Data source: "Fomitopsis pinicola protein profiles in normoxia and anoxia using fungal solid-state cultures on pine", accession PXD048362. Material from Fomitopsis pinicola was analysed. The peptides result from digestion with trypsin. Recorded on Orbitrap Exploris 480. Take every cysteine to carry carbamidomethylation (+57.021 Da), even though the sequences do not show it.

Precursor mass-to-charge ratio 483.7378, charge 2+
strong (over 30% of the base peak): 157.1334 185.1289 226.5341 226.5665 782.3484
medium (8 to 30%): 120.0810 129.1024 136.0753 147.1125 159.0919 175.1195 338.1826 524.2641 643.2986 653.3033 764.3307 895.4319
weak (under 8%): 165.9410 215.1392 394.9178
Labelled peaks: y1 at 175.1195; y2 at 338.1826; y3 at 524.2641; y4 at 653.3033; y5 at 782.3484; y6 at 895.4319; b2 at 185.1289; y5-H2O at 764.3307; a2 at 157.1334; Y immonium at 136.0753; W immonium at 159.0919
Call: ALEEWYR - almost certain, 99%
Modifications: none; Molecular formula: C45H63N11O13; Calculated monoisotopic mass: 965.4607 Da; Intensity explained: 65%; Bonds covered: 6 of 6; Protein: HMG box domain-containing protein (FOMPIDRAFT_1026247, S8F603); Observed mass: 965.461 Da; Order taken from the database: none